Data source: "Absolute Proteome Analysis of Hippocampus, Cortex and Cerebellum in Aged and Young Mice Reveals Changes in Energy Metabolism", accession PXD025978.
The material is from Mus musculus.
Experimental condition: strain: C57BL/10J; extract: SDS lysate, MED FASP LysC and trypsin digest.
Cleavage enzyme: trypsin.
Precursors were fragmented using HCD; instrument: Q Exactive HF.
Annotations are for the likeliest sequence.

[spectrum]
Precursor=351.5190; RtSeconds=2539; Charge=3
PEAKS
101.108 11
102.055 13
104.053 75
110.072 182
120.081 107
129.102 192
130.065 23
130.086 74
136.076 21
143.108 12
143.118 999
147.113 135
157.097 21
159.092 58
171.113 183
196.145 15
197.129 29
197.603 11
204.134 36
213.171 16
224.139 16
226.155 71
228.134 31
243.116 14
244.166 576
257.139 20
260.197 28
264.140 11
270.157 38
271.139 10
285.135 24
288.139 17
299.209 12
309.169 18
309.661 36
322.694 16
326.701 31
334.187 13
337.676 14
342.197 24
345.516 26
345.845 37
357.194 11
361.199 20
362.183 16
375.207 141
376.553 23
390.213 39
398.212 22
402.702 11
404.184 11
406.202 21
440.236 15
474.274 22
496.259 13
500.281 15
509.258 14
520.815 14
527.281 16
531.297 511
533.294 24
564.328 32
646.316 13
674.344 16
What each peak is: {"imm(K)": 101.108, "imm(H)": 110.072, "imm(F)": 120.081, "y(1)-H2O+": 129.102, "y(1)-NH3+": 130.086, "y(1)+": 147.113, "imm(W)": 159.092, "y(2)+": 204.134, "b(2)-H2O+": 224.139, "y(4)++": 264.140, "y(6)+++": 271.139, "y(5)++": 337.676, "prec-H2O+++": 345.516, "prec-NH3+++": 345.845, "b(3)-H2O+": 361.199, "b(3)-NH3+": 362.183, "y(3)+": 390.213, "y(6)++": 406.202, "b(4)-NH3+": 509.258, "y(4)+": 527.281, "b(5)-NH3+": 646.316, "y(5)+": 674.344}
Matches: {"QLHFHWGK": "firm"}
Formula: C51H69N15O10 | Theoretical neutral mass: 1051.5352 Da | Precursor mass error: -0.0 ppm | Share of listed intensity explained: 25% | Precursor neutral mass: 1051.535 Da